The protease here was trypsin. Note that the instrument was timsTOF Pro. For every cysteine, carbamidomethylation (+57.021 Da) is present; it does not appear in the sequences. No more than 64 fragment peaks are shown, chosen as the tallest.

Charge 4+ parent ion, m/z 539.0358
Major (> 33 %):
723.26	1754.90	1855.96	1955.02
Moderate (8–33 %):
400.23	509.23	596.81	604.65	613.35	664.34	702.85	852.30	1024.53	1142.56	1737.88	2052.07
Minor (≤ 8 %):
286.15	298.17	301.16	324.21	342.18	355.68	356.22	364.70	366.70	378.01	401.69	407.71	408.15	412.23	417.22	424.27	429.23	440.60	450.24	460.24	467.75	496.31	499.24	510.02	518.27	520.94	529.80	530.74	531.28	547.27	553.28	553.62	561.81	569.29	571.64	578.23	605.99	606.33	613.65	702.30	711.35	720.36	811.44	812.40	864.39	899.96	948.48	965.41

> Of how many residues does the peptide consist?
It has 22 residues.

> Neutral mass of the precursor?
Evaluating 4 × (m/z − 1.00728) gives 2152.114 Da.

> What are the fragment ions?
y4 400.23, y6 613.35, y7(2+) 364.70, y9(3+) 286.15, y11 1024.53, y11(3+) 342.18, y13(2+) 596.81, y15(2+) 702.85, y16(3+) 520.94, y17(3+) 553.28, y18 1754.90, y19 1855.96, y20 1955.02, y21 2052.07, b3 298.17, y7-17 711.35, y18-17 1737.88, b7-17(2+) 366.70, y17(3+)+i 553.62

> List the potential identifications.
TPVTPPRPDAPPAGAN[+0.9840]GRPGAR
Probability: 98%

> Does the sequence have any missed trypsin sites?
Missed sites: 0.

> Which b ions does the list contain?
b3.